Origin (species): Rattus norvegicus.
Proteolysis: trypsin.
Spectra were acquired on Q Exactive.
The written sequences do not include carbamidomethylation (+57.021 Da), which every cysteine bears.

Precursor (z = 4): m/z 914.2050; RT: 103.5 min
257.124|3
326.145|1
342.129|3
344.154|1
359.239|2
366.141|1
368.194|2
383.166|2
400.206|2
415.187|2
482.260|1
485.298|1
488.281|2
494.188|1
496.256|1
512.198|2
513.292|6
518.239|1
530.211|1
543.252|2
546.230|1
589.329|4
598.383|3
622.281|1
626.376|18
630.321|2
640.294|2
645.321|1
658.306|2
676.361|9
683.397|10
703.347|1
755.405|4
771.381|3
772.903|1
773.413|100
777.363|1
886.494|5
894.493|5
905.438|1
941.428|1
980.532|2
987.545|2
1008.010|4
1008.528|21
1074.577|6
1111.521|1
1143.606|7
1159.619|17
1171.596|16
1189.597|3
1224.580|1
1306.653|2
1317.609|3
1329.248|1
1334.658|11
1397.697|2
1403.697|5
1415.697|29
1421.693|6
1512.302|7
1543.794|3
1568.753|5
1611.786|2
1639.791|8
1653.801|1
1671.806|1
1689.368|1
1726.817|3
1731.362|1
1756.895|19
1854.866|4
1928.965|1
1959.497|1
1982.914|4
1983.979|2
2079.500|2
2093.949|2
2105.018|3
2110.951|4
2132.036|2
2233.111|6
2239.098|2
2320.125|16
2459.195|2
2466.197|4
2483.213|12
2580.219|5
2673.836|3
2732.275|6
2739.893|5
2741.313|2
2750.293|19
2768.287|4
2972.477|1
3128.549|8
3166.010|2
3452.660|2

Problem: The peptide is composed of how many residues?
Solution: 32 residues.

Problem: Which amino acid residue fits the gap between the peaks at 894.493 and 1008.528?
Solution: The separation is 114.035, consistent with asparagine (N) at residue mass 114.043.

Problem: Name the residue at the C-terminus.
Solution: The residue is arginine (R).

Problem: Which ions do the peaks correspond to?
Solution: 359.239 y3 +LAR; 488.281 y4 +E; 589.329 y5 +T; 676.361 y6 +S; 773.413 y7 +P; 886.494 y8 +I; 987.545 y9 +T; 1074.577 y10 +S; 1189.597 y11 +D; 1415.697 y13 +PE; 1543.794 y14 +K; 1008.010 y18(2+); 2233.111 y20 +FA; 2320.125 y21 +S; 2483.213 y22 +Y; 400.206 b3 +RGW; 513.292 b4 +L; 626.376 b5 +L; 683.397 b6 +G; 894.493 b8 +PN; 1008.528 b9 +N; 1171.596 b10 +Y; 1334.658 b11 +Y; 1421.693 b12 +S; 1568.753 b13 +F; 1639.791 b14 +A; 1726.817 b15 +S; 2239.098 b19; 2580.219 b22 +PED; 2768.287 b24 +ST; 755.405 y7-H2O; 1397.697 y13-H2O; 496.256 b9-NH3(2+); 1224.580 b21-NH3(2+); 2750.293 b24-H2O; 485.298 a4; 598.383 a5; 1143.606 a10; 257.124 int(QQ); 326.145 int(PNN); 342.129 int(PED); 344.154 int(SQQ); 383.166 int(GPNN); 530.211 int(PEDST)

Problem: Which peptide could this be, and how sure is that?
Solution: RGWLLGPNNYYSFASQQQKPEDSTIPSTELAR
Certainty: very high, 99%

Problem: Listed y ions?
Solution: y3, y4, y5, y6, y7, y8, y9, y10, y11, y13, y14, y18, y20, y21 and y22.

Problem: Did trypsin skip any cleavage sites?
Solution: Missed cleavage count: 1; located after R1.

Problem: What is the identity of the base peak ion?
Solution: It is y7 at m/z 773.413: the last 7 residues (PSTELAR), charge 1+.

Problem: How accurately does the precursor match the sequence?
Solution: Error in ppm: 0.0 (calculated m/z 914.2050).